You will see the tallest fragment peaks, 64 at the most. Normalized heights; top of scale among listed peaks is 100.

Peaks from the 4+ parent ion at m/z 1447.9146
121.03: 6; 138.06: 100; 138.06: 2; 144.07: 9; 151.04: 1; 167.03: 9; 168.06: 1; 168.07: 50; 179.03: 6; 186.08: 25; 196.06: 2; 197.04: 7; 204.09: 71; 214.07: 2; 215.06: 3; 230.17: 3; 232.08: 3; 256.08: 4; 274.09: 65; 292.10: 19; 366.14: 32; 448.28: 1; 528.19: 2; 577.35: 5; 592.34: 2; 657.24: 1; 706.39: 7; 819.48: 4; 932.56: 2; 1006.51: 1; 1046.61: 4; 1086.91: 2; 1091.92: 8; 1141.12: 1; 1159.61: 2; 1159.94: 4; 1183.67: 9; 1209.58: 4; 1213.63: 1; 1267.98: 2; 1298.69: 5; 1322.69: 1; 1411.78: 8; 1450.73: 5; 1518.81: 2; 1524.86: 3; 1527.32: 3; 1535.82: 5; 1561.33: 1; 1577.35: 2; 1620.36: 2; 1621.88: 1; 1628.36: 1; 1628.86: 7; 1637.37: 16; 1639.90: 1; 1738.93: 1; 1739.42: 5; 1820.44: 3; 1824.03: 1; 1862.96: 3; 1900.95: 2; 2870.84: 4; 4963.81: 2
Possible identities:
#1 (tmt)-AFENVTDLQWLILDHNLLENSK(tmt) with an N-glycan of about 2718 Da, composition not settled | fairly confident
Neutral mass: 5787.629 Da
Fragment annotation: oxonium HexNAc fragment (138.06); oxonium HexNAc fragment (144.07); oxonium HexNAc-2H2O (168.07); oxonium HexNAc-H2O (186.08); oxonium HexNAc (204.09); whole tag (230.17); oxonium HexHexNAc (366.14); b2 (448.28); oxonium Hex2HexNAc (528.19); y3 (577.35); y8²⁺ (592.34); y4 (706.39); y5 (819.48); y6 (932.56); b7 (1006.51); y7 (1046.61); Y1³⁺ (1091.92); y17²⁺ (1141.12); Y2³⁺ (1159.61); Y2³⁺ iso1 (1159.94); y8 (1183.67); Y3³⁺ (1213.63); y9 (1298.69); y10 (1411.78); y11 (1524.86); Y0²⁺ (1535.82); Y1²⁺ (1637.37); Y2²⁺ (1738.93); y13 (1824.03)

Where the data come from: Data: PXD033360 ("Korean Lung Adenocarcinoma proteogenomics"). Organism of origin: Homo sapiens. Conditions of this sample: material: lung tissue; clinical group: never-smoker lung adenocarcinoma without EGFR or ALK alteration; extract: tryptic peptides, high-pH reversed-phase fraction, global proteome; fraction: 12. The digesting enzyme was trypsin. Mass spectrometer Q Exactive, fragmentation HCD.